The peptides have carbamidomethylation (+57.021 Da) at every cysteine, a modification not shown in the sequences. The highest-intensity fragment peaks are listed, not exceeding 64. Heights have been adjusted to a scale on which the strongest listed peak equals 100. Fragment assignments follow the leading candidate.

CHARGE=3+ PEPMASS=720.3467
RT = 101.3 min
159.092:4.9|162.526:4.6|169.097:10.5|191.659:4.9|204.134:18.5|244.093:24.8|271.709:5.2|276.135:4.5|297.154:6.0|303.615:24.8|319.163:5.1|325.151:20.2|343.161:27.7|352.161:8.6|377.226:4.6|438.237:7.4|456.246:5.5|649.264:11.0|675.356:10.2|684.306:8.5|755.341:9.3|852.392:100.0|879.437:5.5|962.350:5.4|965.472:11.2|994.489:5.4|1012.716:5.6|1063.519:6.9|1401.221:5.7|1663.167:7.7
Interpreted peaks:
204.13: y(2) +GK
319.16: y(3) +D
684.31: y(6) +MSF
755.34: y(7) +A
852.39: y(8) +P
965.47: y(9) +L
244.09: b(2) +EN
343.16: b(3) +V
456.25: b(4) +I
1063.52: b(9)
325.15: b(3)-H2O
438.24: b(4)-H2O
169.10: PA internal
276.14: FQ internal
649.26: PAMSFD internal
Best candidate: ENVIFFQQGMLPAMSFDGK 0.99
Formula: C98H147N23O28S2; Error: -2.1 ppm; Backbone bonds with an ion: 10 of 18; Protein match: UDP-N-acetylhexosamine pyrophosphorylase (UAP1, Q16222); Position in protein: 189-207; Organism: Homo sapiens; Residues whose order the peaks leave open: E1-N2, F5-G9, M14-F16, G18-K19

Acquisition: Sample from Homo sapiens. Sample conditions: strain: primary adipose-derived stem cells; medium: StemPro E8 serum- and albumin-free medium; time: 24 h preconditioning; method: nanoUPLC C18 reversed phase, Q Exactive Plus, positive mode, label-free. The proteins had been digested by trypsin. Fragmentation | HCD.